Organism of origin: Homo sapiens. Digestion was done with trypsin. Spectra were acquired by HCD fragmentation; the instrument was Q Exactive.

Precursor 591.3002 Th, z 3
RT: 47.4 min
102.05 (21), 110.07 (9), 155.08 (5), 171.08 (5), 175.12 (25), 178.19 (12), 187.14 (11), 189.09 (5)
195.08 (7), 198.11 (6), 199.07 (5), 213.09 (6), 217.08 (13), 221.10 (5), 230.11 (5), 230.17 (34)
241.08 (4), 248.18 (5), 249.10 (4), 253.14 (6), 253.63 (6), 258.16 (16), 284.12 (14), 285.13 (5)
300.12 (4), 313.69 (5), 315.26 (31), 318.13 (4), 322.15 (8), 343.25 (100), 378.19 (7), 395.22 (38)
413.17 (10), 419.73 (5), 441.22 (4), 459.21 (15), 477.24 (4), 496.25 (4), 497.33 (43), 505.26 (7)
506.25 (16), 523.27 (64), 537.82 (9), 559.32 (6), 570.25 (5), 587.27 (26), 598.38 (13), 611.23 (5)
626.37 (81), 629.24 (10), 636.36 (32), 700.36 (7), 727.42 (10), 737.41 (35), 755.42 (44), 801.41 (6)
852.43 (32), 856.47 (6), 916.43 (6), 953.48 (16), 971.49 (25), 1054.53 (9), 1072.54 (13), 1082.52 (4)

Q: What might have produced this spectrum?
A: [TMT6plex]-IPGEETDTIQHM[Oxidation]R (prob. 99%)

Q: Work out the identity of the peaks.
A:
343.25: b1
626.37: b4
523.27: y4-CH4SO
755.42: b5
497.33: b3
395.22: y3-CH4SO
737.41: b5-H2O
230.17: cleaved tag
852.43: y7-CH4SO
636.36: y5-CH4SO
315.26: a1
587.27: y4
971.49: b7
175.12: y1
102.05: imm E
953.48: b7-H2O
258.16: y2-CH4SO
459.21: y3
284.12: int. PGE
217.08: int. TD
598.38: a4
1072.54: b8
629.24: int. PGEETD
413.17: int. PGEE
727.42: a5
1054.53: b8-H2O
110.07: imm H
322.15: y2
700.36: y5
856.47: b6
801.41: y6
198.11: y3-CH4SO²⁺
916.43: y7
155.08: int. PG
199.07: int. TD-H2O
189.09: int. TD-CO
230.11: y3²⁺
570.25: y4-NH3
300.12: int. TDT-H2O
1082.52: y9-CH4SO
318.13: int. TDT

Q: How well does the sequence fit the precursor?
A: +0.8 ppm, based on a calculated m/z of 591.2997.

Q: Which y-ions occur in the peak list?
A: y1, y2, y3, y4, y5, y6 and y7.